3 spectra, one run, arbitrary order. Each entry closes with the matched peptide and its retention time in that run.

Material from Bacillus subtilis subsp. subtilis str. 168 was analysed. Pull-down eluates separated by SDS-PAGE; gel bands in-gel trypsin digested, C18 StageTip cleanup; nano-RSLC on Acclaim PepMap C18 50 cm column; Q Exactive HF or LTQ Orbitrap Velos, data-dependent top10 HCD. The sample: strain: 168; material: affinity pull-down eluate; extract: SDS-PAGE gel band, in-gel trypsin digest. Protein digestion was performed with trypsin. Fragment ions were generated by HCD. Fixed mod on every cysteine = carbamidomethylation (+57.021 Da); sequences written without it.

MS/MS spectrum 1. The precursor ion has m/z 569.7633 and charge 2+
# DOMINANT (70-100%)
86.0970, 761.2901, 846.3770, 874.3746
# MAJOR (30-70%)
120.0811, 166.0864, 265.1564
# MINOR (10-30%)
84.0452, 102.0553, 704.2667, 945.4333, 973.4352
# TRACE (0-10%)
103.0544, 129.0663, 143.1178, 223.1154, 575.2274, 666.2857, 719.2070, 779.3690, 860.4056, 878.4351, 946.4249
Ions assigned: y1 +F 166.0864, y2 +V 265.1564, b4 575.2274, b5 +E 704.2667, b6 +G 761.2901, b7 +I 874.3746, b8 +V 973.4352, a7 846.3770, immonium E-H2O 84.0452, immonium L/I 86.0970, immonium E 102.0553, immonium F 120.0811
Match: RCEEEGIVF
Probability correct: 99%
Retention time: 31.8 min

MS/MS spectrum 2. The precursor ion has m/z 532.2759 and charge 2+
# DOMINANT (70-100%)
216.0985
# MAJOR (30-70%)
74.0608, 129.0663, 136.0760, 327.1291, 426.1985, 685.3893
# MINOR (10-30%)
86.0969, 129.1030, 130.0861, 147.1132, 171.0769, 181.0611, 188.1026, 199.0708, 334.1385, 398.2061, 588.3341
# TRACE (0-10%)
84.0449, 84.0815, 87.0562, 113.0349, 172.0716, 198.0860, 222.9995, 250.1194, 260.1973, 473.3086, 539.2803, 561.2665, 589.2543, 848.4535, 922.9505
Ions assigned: y1 +K 147.1132, y2 +I 260.1973, y4 +NV 473.3086, y5 +D 588.3341, y6 +P 685.3893, y7 +Y 848.4535, b2 +TN 216.0985, y1-H2O 129.1030, y1-NH3 130.0861, b2-H2O 198.0860, b2-NH3 199.0708, a1 74.0608, a2 188.1026, PDN internal 327.1291, PDNV internal 426.1985, PDNVI internal 539.2803, immonium K-NH3 84.0815, immonium L/I 86.0969, immonium N 87.0562, immonium Y 136.0760
Match: TNYPDNVIK
Probability correct: 99%
Retention time: 20.3 min

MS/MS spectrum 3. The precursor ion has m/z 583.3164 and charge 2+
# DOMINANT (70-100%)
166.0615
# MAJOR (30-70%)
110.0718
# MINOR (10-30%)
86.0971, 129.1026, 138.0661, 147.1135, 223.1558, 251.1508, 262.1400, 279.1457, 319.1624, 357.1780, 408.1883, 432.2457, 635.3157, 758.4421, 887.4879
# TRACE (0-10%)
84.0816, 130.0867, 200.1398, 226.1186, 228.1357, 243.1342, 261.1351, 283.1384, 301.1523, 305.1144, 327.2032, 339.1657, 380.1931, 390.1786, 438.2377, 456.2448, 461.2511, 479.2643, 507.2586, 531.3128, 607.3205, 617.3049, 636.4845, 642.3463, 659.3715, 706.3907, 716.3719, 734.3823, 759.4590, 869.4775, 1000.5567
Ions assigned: y1 +K 147.1135, y2 +D 262.1400, y3 +G 319.1624, y4 +I 432.2457, y5 +V 531.3128, y6 +Q 659.3715, y7 +V 758.4421, y8 +E 887.4879, y9 +I 1000.5567, b1 +(fo)-H 166.0615, b2 +I 279.1457, b3 +E 408.1883, b4 +V 507.2586, b5 +Q 635.3157, b6 +V 734.3823, y1-H2O 129.1026, y1-NH3 130.0867, y3-H2O 301.1523, y6-NH3 642.3463, y8-H2O 869.4775, b2-H2O 261.1351, b3-H2O 390.1786, b5-H2O 617.3049, b6-H2O 716.3719, a1 138.0661, a2 251.1508, a3 380.1931, a4 479.2643, a5 607.3205, a6 706.3907, VQ-CO internal 200.1398, VQ internal 228.1357, IE internal 243.1342, VQV internal 327.2032, EVQ-H2O internal 339.1657, EVQ internal 357.1780, EVQV internal 456.2448, immonium K-NH3 84.0816, immonium L/I 86.0971, immonium H 110.0718
Match: (fo)-HIEVQVIGDK
Probability correct: 90%
Retention time: 32.7 min